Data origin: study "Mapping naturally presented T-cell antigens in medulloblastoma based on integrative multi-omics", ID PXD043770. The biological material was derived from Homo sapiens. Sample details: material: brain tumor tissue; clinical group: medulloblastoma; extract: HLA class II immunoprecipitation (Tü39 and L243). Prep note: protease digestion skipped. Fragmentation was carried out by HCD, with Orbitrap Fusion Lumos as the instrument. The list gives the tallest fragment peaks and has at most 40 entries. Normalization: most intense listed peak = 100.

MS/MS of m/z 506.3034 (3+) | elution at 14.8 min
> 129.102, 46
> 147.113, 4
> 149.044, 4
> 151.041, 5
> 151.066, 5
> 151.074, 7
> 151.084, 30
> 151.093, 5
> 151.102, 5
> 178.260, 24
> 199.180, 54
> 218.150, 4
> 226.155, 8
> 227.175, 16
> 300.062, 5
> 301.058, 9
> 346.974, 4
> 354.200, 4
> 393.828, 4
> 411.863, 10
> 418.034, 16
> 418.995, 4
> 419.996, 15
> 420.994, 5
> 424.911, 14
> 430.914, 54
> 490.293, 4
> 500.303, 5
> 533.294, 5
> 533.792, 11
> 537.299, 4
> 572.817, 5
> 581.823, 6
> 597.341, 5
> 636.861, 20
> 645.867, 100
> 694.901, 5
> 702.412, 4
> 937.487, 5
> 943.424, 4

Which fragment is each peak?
{"y1": 147.113, "y2": 218.150, "y6^2": 354.200, "y8": 937.487, "y9^2": 533.294, "y10^2": 597.341, "y11^2": 645.867, "y11^3": 430.914, "y12^2": 702.412, "b2": 227.175, "y1-H2O": 129.102, "y11-H2O^2": 636.861, "a2": 199.180, "p-H2O^3": 500.303, "int. PK": 226.155}

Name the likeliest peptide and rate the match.
- LLPKKTESHHKAK (very high, 99%)